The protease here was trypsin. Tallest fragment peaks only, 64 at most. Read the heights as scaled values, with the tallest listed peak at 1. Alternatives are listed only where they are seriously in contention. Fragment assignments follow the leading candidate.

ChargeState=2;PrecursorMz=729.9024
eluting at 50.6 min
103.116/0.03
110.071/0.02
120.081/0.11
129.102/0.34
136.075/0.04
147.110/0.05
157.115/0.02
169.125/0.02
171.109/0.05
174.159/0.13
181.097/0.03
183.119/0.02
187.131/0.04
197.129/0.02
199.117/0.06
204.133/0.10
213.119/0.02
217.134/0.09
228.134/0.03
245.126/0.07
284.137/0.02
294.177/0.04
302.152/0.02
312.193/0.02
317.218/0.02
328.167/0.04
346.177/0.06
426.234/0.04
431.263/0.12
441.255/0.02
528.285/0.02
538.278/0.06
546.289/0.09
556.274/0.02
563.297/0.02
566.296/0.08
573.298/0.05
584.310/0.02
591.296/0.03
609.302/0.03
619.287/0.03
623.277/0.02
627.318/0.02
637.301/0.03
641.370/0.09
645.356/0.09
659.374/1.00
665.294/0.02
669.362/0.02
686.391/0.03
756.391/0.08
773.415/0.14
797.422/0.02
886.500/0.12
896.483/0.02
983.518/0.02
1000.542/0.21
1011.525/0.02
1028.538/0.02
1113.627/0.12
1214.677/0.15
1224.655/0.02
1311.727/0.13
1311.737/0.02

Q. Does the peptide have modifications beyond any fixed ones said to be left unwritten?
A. No modifications to list.

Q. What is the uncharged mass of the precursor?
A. 1457.790 Da [(m/z − 1.00728) × 2].

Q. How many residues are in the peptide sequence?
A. Length: 14 residues.

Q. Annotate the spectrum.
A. 204.13 = y2 +GK | 317.22 = y3 +L | 431.26 = y5 +GG | 546.29 = y6 +D | 645.36 = y7 +V | 773.42 = y8 +Q | 886.50 = y9 +I | 1000.54 = y10 +N | 1113.63 = y11 +L | 1214.68 = y12 +T | 1311.73 = y13 +P | 245.13 = b2 +FP | 346.18 = b3 +T | 573.30 = b5 +LN | 686.39 = b6 +I | 1028.54 = b9 +QVD | 129.10 = y1-18 | 528.29 = y6-18 | 756.39 = y8-17 | 983.52 = y10-17 | 328.17 = b3-18 | 441.26 = b4-18 | 556.27 = b5-17 | 669.36 = b6-17 | 797.42 = b7-17 | 896.48 = b8-17 | 1011.53 = b9-17 | 217.13 = a2 | 228.13 = internal LN | 312.19 = internal PTL | 426.23 = internal PTLN | 120.08 = F immonium

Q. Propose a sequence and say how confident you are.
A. FPTLNIQVDGGLGK [0.99]

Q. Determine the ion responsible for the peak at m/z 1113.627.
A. The peak at m/z 1113.627 belongs to y11, i.e. the last 11 residues (LNIQVDGGLGK), charge 1+.